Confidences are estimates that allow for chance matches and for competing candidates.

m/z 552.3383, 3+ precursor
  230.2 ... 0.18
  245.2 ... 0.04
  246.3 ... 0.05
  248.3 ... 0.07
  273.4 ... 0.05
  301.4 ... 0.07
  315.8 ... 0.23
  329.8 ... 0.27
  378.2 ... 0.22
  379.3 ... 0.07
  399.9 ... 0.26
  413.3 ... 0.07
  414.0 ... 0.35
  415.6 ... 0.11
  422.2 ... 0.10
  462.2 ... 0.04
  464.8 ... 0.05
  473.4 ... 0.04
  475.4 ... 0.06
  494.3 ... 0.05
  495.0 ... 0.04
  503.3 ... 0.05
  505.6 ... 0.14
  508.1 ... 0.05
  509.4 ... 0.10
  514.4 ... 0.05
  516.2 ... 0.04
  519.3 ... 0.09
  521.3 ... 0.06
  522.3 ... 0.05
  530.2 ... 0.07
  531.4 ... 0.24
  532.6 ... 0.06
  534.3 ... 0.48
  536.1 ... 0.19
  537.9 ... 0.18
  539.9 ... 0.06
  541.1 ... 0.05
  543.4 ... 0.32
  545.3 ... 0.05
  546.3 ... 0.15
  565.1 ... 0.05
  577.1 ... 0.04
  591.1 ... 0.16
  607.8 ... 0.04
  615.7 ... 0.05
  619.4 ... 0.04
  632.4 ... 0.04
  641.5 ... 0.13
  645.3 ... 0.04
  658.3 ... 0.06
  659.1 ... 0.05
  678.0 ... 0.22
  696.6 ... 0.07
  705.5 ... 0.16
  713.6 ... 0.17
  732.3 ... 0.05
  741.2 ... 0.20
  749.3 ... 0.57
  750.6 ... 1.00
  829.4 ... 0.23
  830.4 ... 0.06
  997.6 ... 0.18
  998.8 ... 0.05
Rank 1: [TMT6plex]-AK[TMT6plex]PAPSK[Acetyl]TQAR
Probability correct: 99%
Modifications: a TMT 6/10/11-plex tag on the N-terminus, a TMT 6/10/11-plex tag on K2 and acetylation on K7; Formula: C67[13C]8H129N19[15N]2O20; Explained intensity: 33%; Bond coverage: 9 of 10; Organism: Homo sapiens; Observed mass: 1653.993 Da; Order taken from the database: T8-Q9
Explained peaks: [(246.3, "y2"), (329.8, "b2++"), (378.2, "b3++"), (414.0, "b4++"), (415.6, "y7++"), (475.4, "y4"), (505.6, "b6++"), (546.3, "prec-H2O+++"), (591.1, "b7++"), (641.5, "b8++ or b2-NH3"), (645.3, "y5"), (678.0, "y10++"), (705.5, "b9++"), (732.3, "y6"), (741.2, "b10++"), (829.4, "y7"), (830.4, "y7 isotope"), (997.6, "y9"), (998.8, "y9 isotope")]

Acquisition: The sample was sourced from Homo sapiens. Proteolytic enzyme: trypsin. Mass spectrometer Orbitrap Fusion, fragmentation CID. The fragment scans are low resolution (about ±0.5 m/z).